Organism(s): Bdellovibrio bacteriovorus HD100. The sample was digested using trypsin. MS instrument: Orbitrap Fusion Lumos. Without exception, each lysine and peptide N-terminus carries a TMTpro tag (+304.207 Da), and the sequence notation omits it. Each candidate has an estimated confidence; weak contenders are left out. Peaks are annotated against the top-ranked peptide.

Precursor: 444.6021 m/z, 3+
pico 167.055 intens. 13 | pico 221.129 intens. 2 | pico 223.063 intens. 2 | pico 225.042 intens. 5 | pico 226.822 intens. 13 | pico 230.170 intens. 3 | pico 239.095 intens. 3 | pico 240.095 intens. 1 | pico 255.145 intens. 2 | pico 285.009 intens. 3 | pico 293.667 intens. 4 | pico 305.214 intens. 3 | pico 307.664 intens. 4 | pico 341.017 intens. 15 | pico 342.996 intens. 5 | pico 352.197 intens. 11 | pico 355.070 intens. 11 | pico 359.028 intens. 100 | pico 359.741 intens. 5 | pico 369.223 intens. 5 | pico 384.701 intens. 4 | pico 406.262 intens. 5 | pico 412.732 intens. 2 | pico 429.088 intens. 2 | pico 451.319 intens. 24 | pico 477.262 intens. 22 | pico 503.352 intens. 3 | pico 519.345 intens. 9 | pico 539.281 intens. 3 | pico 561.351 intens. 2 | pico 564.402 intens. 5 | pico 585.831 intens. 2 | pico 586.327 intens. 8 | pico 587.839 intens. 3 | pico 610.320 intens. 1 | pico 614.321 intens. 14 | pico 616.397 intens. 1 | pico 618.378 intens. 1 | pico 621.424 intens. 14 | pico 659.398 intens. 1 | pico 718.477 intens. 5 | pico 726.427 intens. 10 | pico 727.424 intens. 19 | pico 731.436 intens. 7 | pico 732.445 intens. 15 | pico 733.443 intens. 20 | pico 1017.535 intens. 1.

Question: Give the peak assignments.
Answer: y1 = 451.319, y2 = 564.402, y3 = 621.424, y4 = 718.477, y4^2+ = 359.741, b2 = 477.262, b3 = 614.321, b3^2+ = 307.664, b5^2+ = 384.701, a3 = 586.327, whole tag = 305.214

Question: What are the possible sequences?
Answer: GDHPGIK (0.99)

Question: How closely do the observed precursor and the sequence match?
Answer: The error is -0.7 ppm relative to the theoretical m/z of 444.6024.

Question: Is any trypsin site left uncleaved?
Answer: None.